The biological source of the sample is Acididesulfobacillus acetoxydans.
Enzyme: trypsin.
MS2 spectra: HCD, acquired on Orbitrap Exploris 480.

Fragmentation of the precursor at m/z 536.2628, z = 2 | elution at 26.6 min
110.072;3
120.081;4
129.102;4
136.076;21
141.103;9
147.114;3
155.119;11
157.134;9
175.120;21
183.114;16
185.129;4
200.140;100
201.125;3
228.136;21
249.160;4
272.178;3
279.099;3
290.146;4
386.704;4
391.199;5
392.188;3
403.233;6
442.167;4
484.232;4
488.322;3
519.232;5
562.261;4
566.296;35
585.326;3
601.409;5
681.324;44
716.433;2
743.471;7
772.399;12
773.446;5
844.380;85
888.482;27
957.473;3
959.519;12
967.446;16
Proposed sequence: NLYDYIDR, 0.99
Modifications: none; Calculated monoisotopic mass: 1070.5033 Da; Intensity explained: 65%; Bond coverage: 7 of 7; Organism: Acididesulfobacillus acetoxydans; Precursor neutral mass: 1070.511 Da
Interpreted peaks: 175.120 [y1] | 290.146 [y2] | 403.233 [y3] | 566.296 [y4] | 681.324 [y5] | 844.380 [y6] | 957.473 [y7] | 228.136 [b2] | 391.199 [b3] | 200.140 [a2] | 279.099 [internal YD] | 136.076 [immonium Y]